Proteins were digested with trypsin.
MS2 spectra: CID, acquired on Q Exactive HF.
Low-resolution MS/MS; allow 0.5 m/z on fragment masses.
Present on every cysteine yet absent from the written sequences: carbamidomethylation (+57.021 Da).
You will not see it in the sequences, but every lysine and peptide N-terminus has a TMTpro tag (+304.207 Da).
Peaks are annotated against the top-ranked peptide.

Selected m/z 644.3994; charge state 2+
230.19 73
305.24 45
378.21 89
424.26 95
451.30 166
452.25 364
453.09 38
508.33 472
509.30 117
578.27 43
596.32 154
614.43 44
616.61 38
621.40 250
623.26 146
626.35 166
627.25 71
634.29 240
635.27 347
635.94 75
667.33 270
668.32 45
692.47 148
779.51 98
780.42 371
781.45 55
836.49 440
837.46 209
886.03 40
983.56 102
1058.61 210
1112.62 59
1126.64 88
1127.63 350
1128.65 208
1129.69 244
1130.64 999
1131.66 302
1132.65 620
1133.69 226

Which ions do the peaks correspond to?
451.30 y1 +K
508.33 y2 +G
621.40 y3 +L
692.47 y4 +A
779.51 y5 +S
836.49 y6 +G
452.25 b1 +F
509.30 b2 +G
596.32 b3 +S
667.33 b4 +A
780.42 b5 +L
578.27 b3-H2O
424.26 a1
635.27 prec-H2O 2+
453.09 b1 isotope
668.32 b4 isotope
781.45 b5 isotope

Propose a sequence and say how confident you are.
FGSALGK (0.99)